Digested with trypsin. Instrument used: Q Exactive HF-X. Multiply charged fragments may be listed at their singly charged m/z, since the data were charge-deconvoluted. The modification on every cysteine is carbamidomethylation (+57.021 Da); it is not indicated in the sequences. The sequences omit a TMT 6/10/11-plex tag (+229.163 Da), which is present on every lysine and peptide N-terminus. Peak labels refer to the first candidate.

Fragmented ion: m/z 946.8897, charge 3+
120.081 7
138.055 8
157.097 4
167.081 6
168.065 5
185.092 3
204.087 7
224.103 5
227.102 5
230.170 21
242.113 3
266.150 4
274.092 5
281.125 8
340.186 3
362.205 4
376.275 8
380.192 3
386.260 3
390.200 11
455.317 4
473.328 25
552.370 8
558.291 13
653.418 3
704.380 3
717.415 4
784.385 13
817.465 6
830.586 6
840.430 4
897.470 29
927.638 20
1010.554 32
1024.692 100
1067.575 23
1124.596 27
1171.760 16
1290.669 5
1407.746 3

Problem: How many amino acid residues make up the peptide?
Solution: Number of residues: 20.

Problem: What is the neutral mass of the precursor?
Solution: From (m/z − 1.00728) × 3 we get 2837.647 Da.

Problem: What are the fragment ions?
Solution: 120.081 -> F immonium, 157.097 -> int PS-CO, 167.081 -> int PS-H2O, 185.092 -> int PS, 224.103 -> int GPS-H2O, 227.102 -> int PE, 230.170 -> tag ion, 242.113 -> int GPS, 266.150 -> int PAP, 340.186 -> int PEL, 362.205 -> a1, 376.275 -> y1, 390.200 -> b1, 455.317 -> y2-H2O, 473.328 -> y2, 552.370 -> int PPK, 558.291 -> b3, 784.385 -> b5, 830.586 -> y3, 897.470 -> b6, 927.638 -> y4, 1010.554 -> b7, 1024.692 -> y5, 1067.575 -> b8, 1124.596 -> b9, 1171.760 -> y6, 1290.669 -> b11-H2O, 1407.746 -> b12

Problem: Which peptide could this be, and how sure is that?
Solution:
- CPAPELLGGPSVFLFPPKPK - 0.99

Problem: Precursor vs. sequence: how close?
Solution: That is an error of -0.5 ppm, since the calculated m/z is 946.8901.

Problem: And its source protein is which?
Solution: Immunoglobulin gamma-1 heavy chain (P0DOX5), residues 231 to 250 (other genes whose proteins hold it: 2).

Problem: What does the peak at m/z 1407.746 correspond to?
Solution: The ion b12 accounts for m/z 1407.746: the first 12 residues (CPAPELLGGPSV), charge 1+.